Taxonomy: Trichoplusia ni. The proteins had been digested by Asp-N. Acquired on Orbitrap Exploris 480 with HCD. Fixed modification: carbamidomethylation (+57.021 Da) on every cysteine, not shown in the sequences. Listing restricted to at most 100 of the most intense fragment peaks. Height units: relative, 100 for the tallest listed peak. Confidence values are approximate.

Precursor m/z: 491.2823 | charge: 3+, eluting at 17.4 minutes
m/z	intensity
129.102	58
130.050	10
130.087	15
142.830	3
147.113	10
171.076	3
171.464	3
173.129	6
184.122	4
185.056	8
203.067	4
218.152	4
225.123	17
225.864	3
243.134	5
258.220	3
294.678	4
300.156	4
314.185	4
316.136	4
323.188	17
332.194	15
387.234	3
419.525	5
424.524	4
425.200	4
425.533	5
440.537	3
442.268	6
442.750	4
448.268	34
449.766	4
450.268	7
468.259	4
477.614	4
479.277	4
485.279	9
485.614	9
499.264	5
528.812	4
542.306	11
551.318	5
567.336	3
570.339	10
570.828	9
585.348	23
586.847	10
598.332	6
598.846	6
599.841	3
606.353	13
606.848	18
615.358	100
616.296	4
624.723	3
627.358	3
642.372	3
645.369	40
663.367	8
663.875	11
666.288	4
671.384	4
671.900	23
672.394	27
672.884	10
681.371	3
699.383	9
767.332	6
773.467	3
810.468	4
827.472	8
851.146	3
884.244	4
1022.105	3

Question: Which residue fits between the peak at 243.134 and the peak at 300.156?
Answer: With a residue mass of 57.021, glycine (G) matches the gap of 57.022.

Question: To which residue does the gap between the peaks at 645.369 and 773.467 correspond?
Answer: The residue matching the gap of 128.098 is lysine (K), residue mass 128.095.

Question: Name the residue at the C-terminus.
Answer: K (lysine).

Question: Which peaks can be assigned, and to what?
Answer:
y1 +K	147.113
y2 +A	218.152
y4 +GG	332.194
y7 2+ +GAK	294.678
y8 +G	645.369
y8 2+	323.188
y9 +K	773.467
y9 2+	387.234
y13 2+	586.847
y14 2+ +G	615.358
y15 2+ +L	671.900
y15 3+	448.268
b1 +(ac)-S	130.050
b2 +L	243.134
b3 +G	300.156
b6 +ARA	598.332
b7 +T	699.383
b8 +K	827.472
b9 2+ +G	442.750
b12 2+ +GAK	570.828
b15 2+ +GGA	663.367
y1-H2O	129.102
y1-NH3	130.087
y4-H2O	314.185
y14-H2O 2+	606.353
y14-NH3 2+	606.848
b2-H2O	225.123
b7-H2O	681.371
a6	570.339
a7	671.384
p-H2O 3+	485.279
p-H2O 3+ isotope	485.614

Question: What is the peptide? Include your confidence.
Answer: (ac)-SLGARATKGGAKGGAK
Posterior probability: 0.99